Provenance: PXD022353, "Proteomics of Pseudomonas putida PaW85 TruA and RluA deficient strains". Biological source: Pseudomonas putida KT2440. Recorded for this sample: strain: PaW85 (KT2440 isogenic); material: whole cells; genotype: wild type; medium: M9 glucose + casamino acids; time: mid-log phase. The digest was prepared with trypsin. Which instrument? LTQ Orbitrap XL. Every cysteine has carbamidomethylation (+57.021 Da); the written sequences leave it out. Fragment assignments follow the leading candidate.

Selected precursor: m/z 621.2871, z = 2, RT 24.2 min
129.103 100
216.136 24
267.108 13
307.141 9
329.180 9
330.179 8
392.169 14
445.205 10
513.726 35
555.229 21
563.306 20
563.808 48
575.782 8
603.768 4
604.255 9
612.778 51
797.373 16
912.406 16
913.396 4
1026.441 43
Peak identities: y3 +GCR 392.169, y4 +Y 555.229, y6 +NK 797.373, y7 +D 912.406, y8 +N 1026.441, y8++ 513.726, b2 +SK 216.136, b3 +N 330.179, b4 +D 445.205, precursor-NH3++ 612.778
Peptide candidates:
1) SKNDNKYGCR (confidence 0.99)
Modifications: only the fixed ones | Precursor mass error: -1.8 ppm | Backbone bonds with an ion: 5 of 9 | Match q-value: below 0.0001 | From protein: Adenosylhomocysteinase (ahcY, A5WA09) | Precursor neutral mass: 1240.560 Da